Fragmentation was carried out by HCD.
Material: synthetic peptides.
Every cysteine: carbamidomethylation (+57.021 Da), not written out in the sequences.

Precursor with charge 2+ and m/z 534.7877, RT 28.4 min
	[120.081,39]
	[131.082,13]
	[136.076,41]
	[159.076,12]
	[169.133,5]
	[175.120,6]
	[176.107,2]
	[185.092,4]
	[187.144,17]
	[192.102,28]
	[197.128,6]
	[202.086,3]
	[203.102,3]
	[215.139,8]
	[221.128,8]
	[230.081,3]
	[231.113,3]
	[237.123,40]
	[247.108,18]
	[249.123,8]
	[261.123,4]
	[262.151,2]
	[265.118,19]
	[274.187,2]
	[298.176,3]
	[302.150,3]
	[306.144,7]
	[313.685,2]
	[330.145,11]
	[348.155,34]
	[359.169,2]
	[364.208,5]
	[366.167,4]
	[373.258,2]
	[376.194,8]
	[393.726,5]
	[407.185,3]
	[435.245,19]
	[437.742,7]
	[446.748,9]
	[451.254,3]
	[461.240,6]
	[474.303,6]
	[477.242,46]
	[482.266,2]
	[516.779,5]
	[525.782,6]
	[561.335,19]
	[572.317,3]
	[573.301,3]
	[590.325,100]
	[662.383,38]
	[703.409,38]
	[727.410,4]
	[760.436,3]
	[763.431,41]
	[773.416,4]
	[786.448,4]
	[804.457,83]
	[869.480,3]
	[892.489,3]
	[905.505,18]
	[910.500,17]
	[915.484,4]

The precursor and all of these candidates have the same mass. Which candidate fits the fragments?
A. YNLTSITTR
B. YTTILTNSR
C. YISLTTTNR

Selected: B, YTTILTNSR. Number of matched b and y ions: 2 for A, 10 for B and 2 for C.

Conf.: 0.99
Interpreted peaks:
* 175.120 = y1
* 262.151 = y2
* 376.194 = y3
* 477.242 = y4
* 590.325 = y5
* 703.409 = y6
* 804.457 = y7
* 905.505 = y8
* 265.118 = b2
* 366.167 = b3
* 359.169 = y3-NH3
* 572.317 = y5-H2O
* 573.301 = y5-NH3
* 786.448 = y7-H2O
* 393.726 = y7-H2O²⁺
* 247.108 = b2-H2O
* 348.155 = b3-H2O
* 461.240 = b4-H2O
* 237.123 = a2
* 525.782 = precursor-H2O²⁺
* 185.092 = int. TT-H2O
* 187.144 = int. TI-CO
* 197.128 = int. TI-H2O
* 203.102 = int. TT
* 215.139 = int. TI
* 136.076 = Y immonium
Probable second peptide in the scan: SAFTTSTVVR/2 at m/z 534.79, with b2 159.076, y2 274.187, b3 306.144, y3 373.258, y4 474.303, y5 561.335, y6 662.383, y7 763.431, y8 910.500